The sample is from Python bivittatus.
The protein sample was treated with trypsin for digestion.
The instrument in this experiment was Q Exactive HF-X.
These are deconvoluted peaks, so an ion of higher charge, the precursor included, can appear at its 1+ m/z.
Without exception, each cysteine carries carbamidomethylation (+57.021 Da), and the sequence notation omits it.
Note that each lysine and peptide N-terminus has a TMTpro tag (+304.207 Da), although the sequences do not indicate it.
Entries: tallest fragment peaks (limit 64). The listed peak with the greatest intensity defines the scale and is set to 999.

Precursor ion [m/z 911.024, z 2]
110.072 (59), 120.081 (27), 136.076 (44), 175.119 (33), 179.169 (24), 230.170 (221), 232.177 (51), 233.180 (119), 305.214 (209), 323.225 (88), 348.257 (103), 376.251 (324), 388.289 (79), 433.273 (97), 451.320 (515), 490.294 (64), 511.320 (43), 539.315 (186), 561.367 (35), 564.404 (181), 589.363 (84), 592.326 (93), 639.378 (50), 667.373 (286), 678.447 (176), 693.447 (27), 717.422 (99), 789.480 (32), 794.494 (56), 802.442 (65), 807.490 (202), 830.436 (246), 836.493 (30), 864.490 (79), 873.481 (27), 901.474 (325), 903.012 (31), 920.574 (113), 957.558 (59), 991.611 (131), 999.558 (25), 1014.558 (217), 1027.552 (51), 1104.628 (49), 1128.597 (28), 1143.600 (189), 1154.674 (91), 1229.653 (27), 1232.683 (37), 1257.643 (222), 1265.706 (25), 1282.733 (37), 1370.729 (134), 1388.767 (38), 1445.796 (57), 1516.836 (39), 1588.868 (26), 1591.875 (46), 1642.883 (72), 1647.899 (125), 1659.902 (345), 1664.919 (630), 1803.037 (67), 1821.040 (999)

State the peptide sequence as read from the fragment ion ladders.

Charge 2+ and m/z 911.024 put the neutral mass of the precursor at 1820.033 Da.

Stepping through the y ions from the C-terminus, beginning from water plus a proton (19.018):
y1 451.320: +432.302 = K(+304.21)
y2 564.404: +113.084 = L/I
y3 678.447: +114.043 = N
y4 807.490: +129.043 = E
y5 920.574: +113.084 = L/I
y6 991.611: +71.037 = A
y7 1154.674: +163.063 = Y
y8 1282.733: +128.059 = Q
y9 1445.796: +163.063 = Y
Whole peptide (MH+) minus the last y ion: 375.24 = A with the terminal +304.21

The b ladder begins at 1.007 (a proton) and is read from the N-terminus:
b1 376.251: +375.244 = A with the terminal +304.21
b2 539.315: +163.064 = Y
b3 667.373: +128.058 = Q
b4 830.436: +163.063 = Y
b5 901.474: +71.038 = A
b6 1014.558: +113.084 = L/I
b7 1143.600: +129.042 = E
b8 1257.643: +114.043 = N
b9 1370.729: +113.086 = L/I
Step from the last b ion to MH+ less water: 432.30 = K(+304.21)

The match is AYQYAIENIK (calculated mass 1820.033 Da). The masses do not tell L from I, so that choice is not read from the ladders.

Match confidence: 99%
Ion assignments: 136.076 [Y immonium]; 305.214 [whole tag]; 348.257 [a1]; 376.251 [b1]; 451.320 [y1]; 511.320 [a2]; 539.315 [b2]; 564.404 [y2]; 639.378 [a3]; 667.373 [b3]; 678.447 [y3]; 789.480 [y4-H2O]; 802.442 [a4]; 807.490 [y4]; 830.436 [b4]; 873.481 [a5]; 901.474 [b5]; 920.574 [y5]; 991.611 [y6]; 1014.558 [b6]; 1143.600 [b7]; 1154.674 [y7]; 1229.653 [a8]; 1257.643 [b8]; 1265.706 [y8-NH3]; 1282.733 [y8]; 1370.729 [b9]; 1445.796 [y9]; 1821.040 [precursor]